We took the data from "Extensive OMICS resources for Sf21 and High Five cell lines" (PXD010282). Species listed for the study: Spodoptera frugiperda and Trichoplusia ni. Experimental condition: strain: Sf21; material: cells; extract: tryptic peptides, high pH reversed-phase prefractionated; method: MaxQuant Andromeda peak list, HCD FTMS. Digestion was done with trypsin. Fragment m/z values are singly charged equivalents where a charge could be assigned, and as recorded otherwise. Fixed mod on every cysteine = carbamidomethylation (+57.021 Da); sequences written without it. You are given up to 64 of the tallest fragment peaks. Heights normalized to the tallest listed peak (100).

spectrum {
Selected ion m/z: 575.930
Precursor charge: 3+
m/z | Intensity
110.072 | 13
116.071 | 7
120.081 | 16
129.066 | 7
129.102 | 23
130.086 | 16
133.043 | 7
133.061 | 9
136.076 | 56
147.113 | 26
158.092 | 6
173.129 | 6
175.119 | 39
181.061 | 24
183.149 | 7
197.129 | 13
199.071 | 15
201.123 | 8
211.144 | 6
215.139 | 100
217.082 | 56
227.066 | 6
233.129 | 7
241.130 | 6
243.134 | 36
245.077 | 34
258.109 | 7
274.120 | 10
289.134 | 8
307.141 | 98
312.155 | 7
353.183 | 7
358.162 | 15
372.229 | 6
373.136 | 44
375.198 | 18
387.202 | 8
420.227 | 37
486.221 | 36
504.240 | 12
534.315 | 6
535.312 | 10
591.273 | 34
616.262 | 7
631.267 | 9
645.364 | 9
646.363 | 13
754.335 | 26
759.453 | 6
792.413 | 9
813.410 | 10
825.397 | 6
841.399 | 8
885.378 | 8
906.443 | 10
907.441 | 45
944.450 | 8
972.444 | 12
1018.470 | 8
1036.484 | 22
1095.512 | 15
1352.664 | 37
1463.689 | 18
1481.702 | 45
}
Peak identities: y1 +R (175.119); y3 +AE (375.198); y4 +E (504.240); y5 +S (591.273); y6 +Y (754.335); y7 +M (885.378); y9 +PL (1095.512); y11 +TR (1352.664); y12 +E (1481.702); b2 +DE (245.077); b5 +ETR (631.267); b7 +PL (841.399); b8 +M (972.444); y1-NH3 (158.092); y12-H2O (1463.689); b2-H2O (227.066); a2 (217.082); a7 (813.410); a8 (944.450); Imm-Y (136.076)
Ranking:
* DEETRPLMYSEAER (99%)
Chemical formula: C71H112N20O28S; Monoisotopic mass: 1724.7676 Da; Intensity explained: 37%; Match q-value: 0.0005; Observed mass: 1724.768 Da